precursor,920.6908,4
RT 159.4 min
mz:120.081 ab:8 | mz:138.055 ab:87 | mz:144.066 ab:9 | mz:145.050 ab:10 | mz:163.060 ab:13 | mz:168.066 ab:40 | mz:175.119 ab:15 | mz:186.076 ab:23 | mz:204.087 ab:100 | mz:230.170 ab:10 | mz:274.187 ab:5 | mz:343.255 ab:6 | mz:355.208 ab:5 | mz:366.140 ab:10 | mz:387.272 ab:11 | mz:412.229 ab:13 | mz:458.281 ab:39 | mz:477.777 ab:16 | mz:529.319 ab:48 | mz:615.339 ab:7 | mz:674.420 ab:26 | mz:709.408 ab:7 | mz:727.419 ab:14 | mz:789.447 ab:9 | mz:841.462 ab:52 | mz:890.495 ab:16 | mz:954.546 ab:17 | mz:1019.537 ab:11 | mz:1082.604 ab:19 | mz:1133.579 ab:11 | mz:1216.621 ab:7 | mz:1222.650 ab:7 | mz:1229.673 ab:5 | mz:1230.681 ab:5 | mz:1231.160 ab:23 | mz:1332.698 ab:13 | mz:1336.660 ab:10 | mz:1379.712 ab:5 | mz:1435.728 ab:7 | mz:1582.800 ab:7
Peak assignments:
- 175.12: y1
- 274.19: y2
- 387.27: y3
- 674.42: y6
- 789.45: y7
- 890.50: y8
- 1019.54: y9
- 1133.58: y10
- 1379.71: y12
- 343.26: b1
- 458.28: b2
- 529.32: b3
- 727.42: b5
- 841.46: b6
- 954.55: b7
- 1082.60: b8
- 1229.67: b9
- 709.41: b5-H2O
- 138.06: HexNAc fragment oxonium
- 144.07: HexNAc fragment oxonium
- 168.07: HexNAc-2H2O oxonium
- 186.08: HexNAc-H2O oxonium
- 204.09: HexNAc oxonium
- 366.14: HexHexNAc oxonium
- 1231.16: Y0(2+)
- 1332.70: Y1(2+)
- 120.08: imm(F)
- 230.17: intact tag
- 1230.68: b9 M+1
Leading candidate: [TMT6plex]-LDAPTNLQFVN[Glycan:HexNAc2Hex5]ETDSTVLVR picked at isotope +2
Posterior probability: 90%
Other contenders: none
Theoretical neutral mass: 3676.7292 Da; Explained intensity: 86%; Bond coverage: 16 of 19; Protein's organism: Homo sapiens

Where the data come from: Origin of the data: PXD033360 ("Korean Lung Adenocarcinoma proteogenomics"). Taxonomy: Homo sapiens. The sample was digested using trypsin. Data were collected with HCD fragmentation on Q Exactive.